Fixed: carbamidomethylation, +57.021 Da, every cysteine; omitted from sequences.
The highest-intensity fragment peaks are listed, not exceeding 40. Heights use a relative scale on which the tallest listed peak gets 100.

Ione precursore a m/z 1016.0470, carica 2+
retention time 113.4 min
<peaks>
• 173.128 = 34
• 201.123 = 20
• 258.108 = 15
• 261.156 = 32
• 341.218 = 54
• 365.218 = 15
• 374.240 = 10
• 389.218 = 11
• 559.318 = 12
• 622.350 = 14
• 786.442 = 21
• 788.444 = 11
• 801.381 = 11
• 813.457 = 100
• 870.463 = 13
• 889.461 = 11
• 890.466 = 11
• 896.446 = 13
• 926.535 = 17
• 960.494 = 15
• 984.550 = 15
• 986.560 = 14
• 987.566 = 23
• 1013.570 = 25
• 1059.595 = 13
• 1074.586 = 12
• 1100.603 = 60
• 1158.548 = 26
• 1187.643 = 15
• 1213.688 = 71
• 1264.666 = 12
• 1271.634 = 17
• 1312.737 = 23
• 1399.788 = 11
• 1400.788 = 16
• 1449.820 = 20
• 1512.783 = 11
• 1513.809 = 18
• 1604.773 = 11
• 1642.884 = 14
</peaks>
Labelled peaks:
* 258.108 = internal QE
* 261.156 = b2+
* 389.218 = b3+
* 801.381 = b7-NH3+
* 813.457 = y7+
* 926.535 = y8+
* 1013.570 = y9+
* 1100.603 = y10+
* 1213.688 = y11+
* 1312.737 = y12+
* 1399.788 = y13+
* 1400.788 = y13+ isotope
* 1513.809 = y14+
* 1642.884 = y15+
Possible identities:
1) LFQENSVLSSLPLNSLNR, 99%
Modifications: none
Elemental formula: C89H147N25O29
Calculated mass: 2030.0797 Da
Mass error: -0.1 ppm
Explained intensity: 49%
Cleavages seen: 10 of 17
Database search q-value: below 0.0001
Probably co-isolated: TVPPAVTGVTFLSGGQSEEEASINLNAINK (3+), giving b2+ 201.123, y3+ 374.240, y5+ 559.318, y7+ 786.442, y9+ 986.560

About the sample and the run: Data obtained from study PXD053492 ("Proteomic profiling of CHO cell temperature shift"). Derived from Cricetulus griseus. Recorded for this sample: strain: CHO-K1 (monoclonal antibody producing); material: cells; medium: SFM-II; treatment: 37 °C (no shift). Proteins were proteolysed with trypsin. Instrument and fragmentation method: Orbitrap Eclipse, HCD.